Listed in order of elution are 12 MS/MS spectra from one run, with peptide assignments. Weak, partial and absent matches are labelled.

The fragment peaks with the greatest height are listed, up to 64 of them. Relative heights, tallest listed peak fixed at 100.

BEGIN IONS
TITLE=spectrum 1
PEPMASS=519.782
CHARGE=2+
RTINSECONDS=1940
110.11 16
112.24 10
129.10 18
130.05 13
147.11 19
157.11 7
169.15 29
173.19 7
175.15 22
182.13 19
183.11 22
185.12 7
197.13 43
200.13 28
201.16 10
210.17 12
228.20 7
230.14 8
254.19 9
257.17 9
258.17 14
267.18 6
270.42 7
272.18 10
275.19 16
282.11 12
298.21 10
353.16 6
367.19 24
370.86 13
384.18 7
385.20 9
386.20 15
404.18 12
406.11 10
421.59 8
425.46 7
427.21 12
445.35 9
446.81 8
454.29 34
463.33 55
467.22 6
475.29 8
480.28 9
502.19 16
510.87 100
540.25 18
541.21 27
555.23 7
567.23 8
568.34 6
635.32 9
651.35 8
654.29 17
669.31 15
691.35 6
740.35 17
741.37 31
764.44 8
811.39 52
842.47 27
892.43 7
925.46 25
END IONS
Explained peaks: no assignments
Best candidate: not identified

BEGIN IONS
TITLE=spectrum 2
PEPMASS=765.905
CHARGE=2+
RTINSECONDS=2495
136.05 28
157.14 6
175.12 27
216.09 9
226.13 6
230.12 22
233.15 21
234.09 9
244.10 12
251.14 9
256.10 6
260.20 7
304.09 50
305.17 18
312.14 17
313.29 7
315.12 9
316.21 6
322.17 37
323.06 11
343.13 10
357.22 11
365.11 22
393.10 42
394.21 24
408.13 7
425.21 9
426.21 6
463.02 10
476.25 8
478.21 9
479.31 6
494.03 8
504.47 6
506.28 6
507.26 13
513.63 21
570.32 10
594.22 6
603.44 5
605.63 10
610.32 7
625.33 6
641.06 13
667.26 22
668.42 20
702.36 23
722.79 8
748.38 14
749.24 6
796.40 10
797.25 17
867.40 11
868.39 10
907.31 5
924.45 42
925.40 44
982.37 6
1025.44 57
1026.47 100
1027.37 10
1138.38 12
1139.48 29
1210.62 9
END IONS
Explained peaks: y1-H2O at 157.14, y1 at 175.12, b2-H2O at 233.15, b2 at 251.14, b3-H2O at 304.09, y2 at 312.14, b3 at 322.17, a4 at 365.11, b4 at 393.10, y3-NH3 at 408.13, y3 at 425.21, y8 2+ at 463.02, a5 at 478.21, b5 at 506.28, y4 at 610.32, y12 2+ at 641.06, y5 at 667.26, y6 at 796.40, y7 at 867.40, y8-NH3 at 907.31, y8 at 924.45, y9 at 1025.44, y10 at 1138.38
Best candidate: YSAAITGAEGK[Carbamidomethyl]IHR
Confidence: 0.75

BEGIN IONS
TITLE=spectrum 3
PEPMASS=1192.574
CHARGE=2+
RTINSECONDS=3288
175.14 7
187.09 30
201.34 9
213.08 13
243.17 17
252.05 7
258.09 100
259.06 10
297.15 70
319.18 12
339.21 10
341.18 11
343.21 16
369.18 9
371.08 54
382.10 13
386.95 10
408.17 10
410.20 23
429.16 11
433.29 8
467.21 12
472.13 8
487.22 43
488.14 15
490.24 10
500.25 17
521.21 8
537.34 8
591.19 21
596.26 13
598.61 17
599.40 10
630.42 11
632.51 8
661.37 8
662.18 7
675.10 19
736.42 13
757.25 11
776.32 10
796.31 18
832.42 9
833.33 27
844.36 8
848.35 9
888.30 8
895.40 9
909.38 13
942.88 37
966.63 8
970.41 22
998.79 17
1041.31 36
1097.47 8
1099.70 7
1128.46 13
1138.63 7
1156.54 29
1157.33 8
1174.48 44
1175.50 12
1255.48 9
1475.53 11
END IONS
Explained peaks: b2 at 187.09, b3 at 258.09, y3 at 319.18, a4 at 343.21, b4 at 371.08, a5 at 472.13, y5 at 487.22, y5 isotope at 488.14, b5 at 500.25, y8 at 776.32, b8 at 796.31, y9 at 833.33, b9 at 909.38, y19 2+ at 942.88, y10 at 970.41, y11 at 1041.31, y22 2+ at 1099.70, y12-H2O at 1138.63, y12 at 1156.54, y13 at 1255.48, y15 at 1475.53
Best candidate: DAAIEPAQIGYVN[Deamidated]AHGTSTPAGDK
Confidence: 0.99

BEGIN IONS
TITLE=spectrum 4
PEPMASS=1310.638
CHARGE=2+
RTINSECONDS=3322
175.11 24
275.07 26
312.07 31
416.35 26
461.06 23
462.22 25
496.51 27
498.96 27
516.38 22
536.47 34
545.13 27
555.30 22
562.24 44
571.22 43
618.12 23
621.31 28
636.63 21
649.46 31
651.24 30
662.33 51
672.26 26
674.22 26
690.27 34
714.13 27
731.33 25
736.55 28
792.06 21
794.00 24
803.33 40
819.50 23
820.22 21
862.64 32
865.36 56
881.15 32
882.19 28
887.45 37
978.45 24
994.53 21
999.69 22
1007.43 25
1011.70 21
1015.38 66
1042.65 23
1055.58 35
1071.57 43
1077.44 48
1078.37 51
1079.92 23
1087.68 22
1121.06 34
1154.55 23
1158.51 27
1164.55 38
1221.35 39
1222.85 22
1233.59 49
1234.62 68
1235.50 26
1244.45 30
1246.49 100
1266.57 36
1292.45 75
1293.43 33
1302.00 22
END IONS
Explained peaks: y2 at 275.07, y3 at 461.06, y4-NH3 at 545.13, y4 at 562.24, b5 at 571.22, b6-NH3 at 651.24, y5-H2O at 672.26, y5 at 690.27, y8 at 1015.38, b9 at 1055.58, b19 2+ at 1079.92
Best candidate: DEGLRPHHIQSYGNPVEQTWQK isolated at M+1
Confidence: 0.80

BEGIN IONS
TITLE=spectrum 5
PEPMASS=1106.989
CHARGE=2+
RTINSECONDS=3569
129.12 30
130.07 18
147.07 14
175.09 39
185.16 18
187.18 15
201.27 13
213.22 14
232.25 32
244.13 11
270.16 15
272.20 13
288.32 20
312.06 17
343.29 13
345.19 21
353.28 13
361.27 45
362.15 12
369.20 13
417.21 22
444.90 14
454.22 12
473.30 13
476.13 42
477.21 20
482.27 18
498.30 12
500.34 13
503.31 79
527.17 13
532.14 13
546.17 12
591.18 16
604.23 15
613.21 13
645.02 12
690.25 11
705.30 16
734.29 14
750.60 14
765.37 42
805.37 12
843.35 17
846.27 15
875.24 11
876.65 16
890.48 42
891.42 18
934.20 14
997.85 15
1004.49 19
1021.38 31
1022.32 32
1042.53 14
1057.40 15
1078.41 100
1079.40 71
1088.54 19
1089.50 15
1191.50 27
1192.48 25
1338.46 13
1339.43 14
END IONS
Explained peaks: y1 at 175.09, y2 at 232.25, b3-H2O at 312.06, y3 at 361.27, y3 isotope at 362.15, b4-H2O at 369.20, y4 at 476.13, y5 at 591.18, b6-H2O at 613.21, b13 2+ at 690.25, a8 at 846.27, y8 at 890.48, y8 isotope at 891.42, b9-NH3 at 1004.49, y9 or b9 at 1021.38, y10 at 1078.41, y10 isotope at 1079.40, y11 or b11 at 1191.50, y12 at 1338.46, y12 isotope at 1339.43
Best candidate: VTEGEDDKFIGMGEIDDEGR isolated at M+1
Confidence: 0.95

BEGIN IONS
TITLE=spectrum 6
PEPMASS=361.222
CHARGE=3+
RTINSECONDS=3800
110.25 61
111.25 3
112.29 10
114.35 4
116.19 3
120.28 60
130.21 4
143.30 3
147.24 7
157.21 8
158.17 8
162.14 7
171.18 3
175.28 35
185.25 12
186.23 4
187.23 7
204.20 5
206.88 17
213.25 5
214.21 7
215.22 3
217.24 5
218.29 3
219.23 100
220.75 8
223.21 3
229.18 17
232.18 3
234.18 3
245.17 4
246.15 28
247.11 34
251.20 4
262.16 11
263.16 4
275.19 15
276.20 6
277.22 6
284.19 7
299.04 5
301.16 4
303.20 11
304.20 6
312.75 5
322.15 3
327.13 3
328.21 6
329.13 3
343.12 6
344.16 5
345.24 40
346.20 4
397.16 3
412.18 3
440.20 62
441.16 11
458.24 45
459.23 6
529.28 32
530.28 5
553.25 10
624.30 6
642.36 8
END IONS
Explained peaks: Imm-H at 110.25, y1 at 175.28, b3 2+ at 220.75, y2 at 246.15, a2 at 275.19, b2 at 303.20, y3-NH3 at 328.21, y3 at 345.24, a3 at 412.18, b3 at 440.20, b3 isotope at 441.16, y4 at 458.24, y4 isotope at 459.23, y5 at 529.28, y5 isotope at 530.28, b4 at 553.25, b5 at 624.30, y6 at 642.36
Best candidate: [Delta:H(2)C(2)]-IYHLALVAR
Confidence: 0.85

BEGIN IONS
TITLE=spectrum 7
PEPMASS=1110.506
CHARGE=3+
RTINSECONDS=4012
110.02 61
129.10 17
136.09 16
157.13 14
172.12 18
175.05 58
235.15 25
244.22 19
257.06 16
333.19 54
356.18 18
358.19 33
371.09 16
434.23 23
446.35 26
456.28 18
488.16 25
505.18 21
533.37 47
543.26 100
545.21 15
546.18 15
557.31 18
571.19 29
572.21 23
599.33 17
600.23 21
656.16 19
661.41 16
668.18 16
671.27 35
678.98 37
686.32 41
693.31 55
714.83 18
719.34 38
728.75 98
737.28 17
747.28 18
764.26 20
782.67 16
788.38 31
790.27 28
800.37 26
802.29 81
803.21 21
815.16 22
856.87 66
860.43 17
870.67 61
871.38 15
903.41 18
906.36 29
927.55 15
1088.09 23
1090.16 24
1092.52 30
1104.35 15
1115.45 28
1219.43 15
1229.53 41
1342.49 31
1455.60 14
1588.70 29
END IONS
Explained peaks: Imm-H at 110.02, a1 at 129.10, y1-H2O at 157.13, y1 at 175.05, y4 at 446.35, b4 at 456.28, y5 at 533.37, y11 2+ or b10 2+ at 545.21, b5 at 571.19, b6-H2O at 668.18, b6 at 686.32, b12 2+ at 693.31, y7 at 719.34, b13 2+ at 728.75, y8 at 790.27, b14 2+ at 802.29, b7 at 815.16, b15 2+ or b23 3+ at 870.67, y9 at 903.41, parent-H2O 3+ at 1104.35, y22 2+ at 1229.53, y15 at 1588.70
Best candidate: RGLEDDEGSEC[Carbamidomethyl]HAFHPLC[Carbamidomethyl]ESVLAGESGTIR isolated at M+1
Confidence: 0.99

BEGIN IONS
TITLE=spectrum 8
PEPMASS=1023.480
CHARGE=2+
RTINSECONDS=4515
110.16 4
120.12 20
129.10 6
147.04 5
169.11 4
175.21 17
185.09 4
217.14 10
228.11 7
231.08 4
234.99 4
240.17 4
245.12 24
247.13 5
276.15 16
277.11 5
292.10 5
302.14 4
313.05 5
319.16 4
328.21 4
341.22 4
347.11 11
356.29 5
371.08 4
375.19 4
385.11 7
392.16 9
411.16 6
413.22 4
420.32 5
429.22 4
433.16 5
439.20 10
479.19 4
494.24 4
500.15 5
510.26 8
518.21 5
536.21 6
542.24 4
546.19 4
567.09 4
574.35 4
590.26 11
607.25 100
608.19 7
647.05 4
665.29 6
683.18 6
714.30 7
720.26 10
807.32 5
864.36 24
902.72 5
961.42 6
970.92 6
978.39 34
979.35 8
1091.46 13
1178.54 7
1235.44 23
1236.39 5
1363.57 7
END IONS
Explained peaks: Imm-F at 120.12, y1 at 175.21, a2 at 217.14, b2 at 245.12, y2 at 276.15, b3 at 392.16, y3 at 439.20, b4 at 479.19, y4 at 510.26, b5-H2O at 518.21, b5 at 536.21, y10 2+ at 546.19, y5-NH3 or y11 2+ at 590.26, y5 at 607.25, y5 isotope at 608.19, b6-H2O at 665.29, b6 at 683.18, y6 at 720.26, y7 at 807.32, y8 at 864.36, y9-NH3 at 961.42, y9 at 978.39, y9 isotope at 979.35, y10 at 1091.46, y11 at 1178.54, y12 at 1235.44, y12 isotope at 1236.39, y13 at 1363.57
Best candidate: DEFSGFQGSINGSIPAYTR
Confidence: 0.99

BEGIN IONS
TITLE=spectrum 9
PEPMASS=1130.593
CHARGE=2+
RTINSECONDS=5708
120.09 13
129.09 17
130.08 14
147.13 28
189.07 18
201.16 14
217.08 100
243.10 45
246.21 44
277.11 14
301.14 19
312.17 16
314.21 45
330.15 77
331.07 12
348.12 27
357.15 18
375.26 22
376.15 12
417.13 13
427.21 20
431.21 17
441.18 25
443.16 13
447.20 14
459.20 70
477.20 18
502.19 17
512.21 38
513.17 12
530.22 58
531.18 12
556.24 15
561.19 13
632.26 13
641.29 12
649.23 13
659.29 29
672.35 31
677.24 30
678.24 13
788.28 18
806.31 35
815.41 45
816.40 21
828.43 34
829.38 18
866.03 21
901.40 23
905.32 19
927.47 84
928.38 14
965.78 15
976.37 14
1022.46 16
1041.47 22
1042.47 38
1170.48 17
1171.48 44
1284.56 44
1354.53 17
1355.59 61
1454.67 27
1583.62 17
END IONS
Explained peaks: Imm-F at 120.09, y1-H2O at 129.09, y1 at 147.13, a2 at 189.07, b2 at 217.08, y2 at 246.21, b3-H2O at 312.17, b3 at 330.15, y3-H2O at 357.15, y3 at 375.26, a4 at 431.21, b4-H2O at 441.18, b4 at 459.20, a5 at 502.19, b5-H2O at 512.21, b5-H2O isotope at 513.17, b5 at 530.22, b5 isotope at 531.18, a6 at 649.23, b6-H2O at 659.29, y6 at 672.35, b6 at 677.24, b6 isotope at 678.24, b7-H2O at 788.28, b7 at 806.31, y7 at 828.43, y7 isotope at 829.38, y15 2+ at 866.03, y16 2+ at 901.40, b8 at 905.32, y8 at 927.47, y8 isotope at 928.38, b9 at 976.37, y18 2+ at 1022.46, y9 at 1042.47, y10 at 1171.48, y11 at 1284.56, y12 at 1355.59, y13 at 1454.67
Best candidate: SELEAFEVALEN[Deamidated]VRPTVEVK
Confidence: 0.98

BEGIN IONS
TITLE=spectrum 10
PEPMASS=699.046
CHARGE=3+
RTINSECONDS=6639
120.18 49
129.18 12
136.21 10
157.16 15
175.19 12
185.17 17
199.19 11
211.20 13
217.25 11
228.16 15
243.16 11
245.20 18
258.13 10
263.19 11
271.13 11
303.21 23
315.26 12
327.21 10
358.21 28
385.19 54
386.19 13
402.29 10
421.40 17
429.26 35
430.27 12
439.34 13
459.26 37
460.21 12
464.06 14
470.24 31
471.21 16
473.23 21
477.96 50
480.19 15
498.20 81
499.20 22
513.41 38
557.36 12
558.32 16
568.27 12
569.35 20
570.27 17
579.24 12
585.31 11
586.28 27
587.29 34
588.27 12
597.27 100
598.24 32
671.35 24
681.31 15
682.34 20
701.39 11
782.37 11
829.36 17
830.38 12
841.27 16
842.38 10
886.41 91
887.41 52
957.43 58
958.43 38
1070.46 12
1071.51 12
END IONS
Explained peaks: Imm-F at 120.18, y1 at 175.19, y2-H2O at 228.16, a2 at 243.16, b2 at 271.13, y3 at 303.21, b3 at 385.19, b3 isotope at 386.19, y4 at 402.29, y5 at 459.26, y5 isotope at 460.21, a4 or y10-H2O 2+ at 470.24, b8 2+ at 477.96, b4-H2O at 480.19, b4 at 498.20, b4 isotope at 499.20, b9 2+ at 513.41, b5-H2O at 579.24, y6 at 587.29, y6 isotope at 588.27, b5 at 597.27, b5 isotope at 598.24, y7-H2O at 682.34, y14 2+ at 701.39, y8 at 829.36, b7 at 841.27, b7 isotope at 842.38, y9 at 886.41, y9 isotope at 887.41, y10 at 957.43, y10 isotope at 958.43, y11 at 1070.46
Best candidate: [Delta:H(2)C(2)]-EDNLVPFIAIAGEIQGVGAR
Confidence: 0.90

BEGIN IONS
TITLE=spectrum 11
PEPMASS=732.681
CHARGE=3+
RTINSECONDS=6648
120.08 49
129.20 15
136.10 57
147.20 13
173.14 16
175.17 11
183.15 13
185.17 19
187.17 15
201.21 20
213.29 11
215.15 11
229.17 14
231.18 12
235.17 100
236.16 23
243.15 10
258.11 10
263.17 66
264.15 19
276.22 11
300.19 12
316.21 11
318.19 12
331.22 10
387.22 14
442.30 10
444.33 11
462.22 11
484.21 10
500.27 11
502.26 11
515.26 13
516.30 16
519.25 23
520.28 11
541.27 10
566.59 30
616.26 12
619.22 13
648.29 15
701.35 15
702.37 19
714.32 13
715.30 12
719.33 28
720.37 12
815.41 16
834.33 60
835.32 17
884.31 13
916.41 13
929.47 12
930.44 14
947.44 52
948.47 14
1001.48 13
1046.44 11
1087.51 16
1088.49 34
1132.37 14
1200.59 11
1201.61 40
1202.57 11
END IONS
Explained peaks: Imm-F at 120.08, y1 at 147.20, a2 at 187.17, b2 at 215.15, y2-H2O at 258.11, y2 at 276.22, b4 at 387.22, y4 at 462.22, b5-H2O at 484.21, y5-NH3 or b5 at 502.26, b10-H2O 2+ at 516.30, y5 at 519.25, b12-H2O 2+ at 616.26, y6 at 648.29, y7-H2O at 701.35, y7 at 719.33, y7 isotope at 720.37, b8 at 815.41, y8 at 834.33, y8 isotope at 835.32, b9-H2O at 884.31, y9-H2O at 929.47, y9-NH3 at 930.44, y9 at 947.44, y9 isotope at 948.47, y10 at 1046.44
Best candidate: VN[Deamidated]GDDLEASFTVIDAEGSVEK
Confidence: 0.98

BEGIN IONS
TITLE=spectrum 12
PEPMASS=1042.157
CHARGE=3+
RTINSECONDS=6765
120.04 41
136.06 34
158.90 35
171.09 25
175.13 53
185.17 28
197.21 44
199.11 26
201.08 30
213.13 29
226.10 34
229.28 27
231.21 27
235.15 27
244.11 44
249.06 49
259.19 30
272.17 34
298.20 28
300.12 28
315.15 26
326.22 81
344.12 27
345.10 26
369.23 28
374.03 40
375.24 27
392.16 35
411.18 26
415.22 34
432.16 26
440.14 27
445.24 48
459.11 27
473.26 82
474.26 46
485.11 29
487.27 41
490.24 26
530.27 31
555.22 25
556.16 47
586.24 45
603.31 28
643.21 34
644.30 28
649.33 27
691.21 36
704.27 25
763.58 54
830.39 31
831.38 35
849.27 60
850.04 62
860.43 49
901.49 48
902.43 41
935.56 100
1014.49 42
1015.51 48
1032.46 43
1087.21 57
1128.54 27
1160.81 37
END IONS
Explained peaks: Imm-F at 120.04, Imm-W at 158.90, y1 at 175.13, a2 at 249.06, b3 at 392.16, y4 at 603.31, b6 at 691.21, y13 2+ at 763.58, y15 2+ at 849.27, y7 at 860.43, y17 2+ at 935.56, y20 2+ at 1087.21, y21 2+ at 1160.81
Best candidate: EFDLDAIFSTDGDGDRPLIADEAGEWLR isolated at M+1
Confidence: 0.90

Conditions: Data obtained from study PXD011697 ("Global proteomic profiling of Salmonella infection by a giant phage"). Material from Salmonella phage SPN3US was analysed. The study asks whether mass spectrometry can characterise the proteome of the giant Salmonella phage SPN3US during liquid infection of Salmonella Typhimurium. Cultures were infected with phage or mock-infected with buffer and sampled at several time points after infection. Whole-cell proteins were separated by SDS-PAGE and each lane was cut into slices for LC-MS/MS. Conditions of this sample: material: cells; medium: M9CA medium with glucose. Proteolysis was carried out with trypsin. Acquisition instrument: Orbitrap Fusion Lumos. MS2 resolution: low (0.5 m/z tolerance).